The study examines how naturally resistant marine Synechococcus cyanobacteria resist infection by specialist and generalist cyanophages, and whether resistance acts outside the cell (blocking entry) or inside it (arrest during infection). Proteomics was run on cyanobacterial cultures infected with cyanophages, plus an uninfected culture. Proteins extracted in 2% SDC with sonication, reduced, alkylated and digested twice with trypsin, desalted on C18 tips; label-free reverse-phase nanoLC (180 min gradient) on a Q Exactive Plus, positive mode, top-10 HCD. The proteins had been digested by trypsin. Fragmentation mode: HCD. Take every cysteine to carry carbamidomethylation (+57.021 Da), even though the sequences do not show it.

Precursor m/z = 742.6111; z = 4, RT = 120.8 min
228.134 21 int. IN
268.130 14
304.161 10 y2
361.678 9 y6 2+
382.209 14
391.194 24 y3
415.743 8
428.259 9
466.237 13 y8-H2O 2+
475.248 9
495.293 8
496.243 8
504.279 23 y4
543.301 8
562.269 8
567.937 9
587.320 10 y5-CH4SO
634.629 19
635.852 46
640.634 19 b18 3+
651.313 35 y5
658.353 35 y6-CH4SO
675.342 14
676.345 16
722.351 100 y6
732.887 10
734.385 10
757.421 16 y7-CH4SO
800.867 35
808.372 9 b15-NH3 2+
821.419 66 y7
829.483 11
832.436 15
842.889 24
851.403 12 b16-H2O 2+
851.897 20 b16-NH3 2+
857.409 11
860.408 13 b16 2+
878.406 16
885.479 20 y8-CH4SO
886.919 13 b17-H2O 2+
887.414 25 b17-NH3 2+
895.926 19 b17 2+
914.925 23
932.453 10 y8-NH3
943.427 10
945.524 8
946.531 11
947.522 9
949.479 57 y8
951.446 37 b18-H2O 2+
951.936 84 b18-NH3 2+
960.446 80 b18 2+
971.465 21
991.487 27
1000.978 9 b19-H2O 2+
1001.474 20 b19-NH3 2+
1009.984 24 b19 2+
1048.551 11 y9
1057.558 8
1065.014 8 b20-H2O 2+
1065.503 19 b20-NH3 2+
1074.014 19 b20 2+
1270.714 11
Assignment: QQLINTHQTHGTDTGSAEVQVAM[Oxidation]LSER
P(correct): 90%
Competing matches: none close
Formula: C121H199N39O46S
Precursor error: +0.0 ppm
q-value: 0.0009